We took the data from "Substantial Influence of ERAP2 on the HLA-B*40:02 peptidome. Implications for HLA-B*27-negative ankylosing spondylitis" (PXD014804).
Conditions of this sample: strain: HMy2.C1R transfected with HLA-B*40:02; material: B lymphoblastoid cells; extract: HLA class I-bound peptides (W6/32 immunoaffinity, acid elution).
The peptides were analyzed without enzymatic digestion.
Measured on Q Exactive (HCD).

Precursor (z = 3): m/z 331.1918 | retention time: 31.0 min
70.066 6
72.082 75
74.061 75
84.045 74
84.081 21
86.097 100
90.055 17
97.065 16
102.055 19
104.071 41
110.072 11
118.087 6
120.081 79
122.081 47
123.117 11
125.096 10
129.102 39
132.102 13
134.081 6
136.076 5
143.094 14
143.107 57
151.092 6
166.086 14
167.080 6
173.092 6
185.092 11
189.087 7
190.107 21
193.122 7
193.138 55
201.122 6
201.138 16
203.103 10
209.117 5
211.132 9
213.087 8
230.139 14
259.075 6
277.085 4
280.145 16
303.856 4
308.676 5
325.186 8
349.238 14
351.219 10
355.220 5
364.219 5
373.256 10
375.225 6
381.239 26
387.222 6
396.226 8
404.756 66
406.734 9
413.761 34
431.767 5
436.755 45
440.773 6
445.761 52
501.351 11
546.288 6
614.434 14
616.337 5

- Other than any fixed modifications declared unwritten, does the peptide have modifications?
  Yes, oxidation on M3.

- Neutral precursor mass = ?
  A neutral mass of 990.554 Da follows from (m/z − 1.00728) × 3.

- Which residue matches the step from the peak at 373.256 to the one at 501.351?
  With a residue mass of 128.095, lysine (K) matches the gap of 128.095.

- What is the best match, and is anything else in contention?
  TEM[Oxidation]LKRVV, 99%

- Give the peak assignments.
  72.082 [immonium V] | 74.061 [a1] | 84.045 [immonium E-H2O] | 84.081 [immonium K-NH3] | 86.097 [immonium L/I] | 102.055 [immonium E] | 118.087 [y1] | 203.103 [a2] | 213.087 [b2-H2O] | 325.186 [p-H2O+++] | 349.238 [y6-CH4SO++] | 373.256 [y3] | 381.239 [y6++] | 413.761 [y7-CH4SO++] | 436.755 [y7-H2O++] | 445.761 [y7++] | 501.351 [y4] | 614.434 [y5]

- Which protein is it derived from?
  CXXC-type zinc finger protein 5 (CXXC5, Q7LFL8), residues 169 to 176.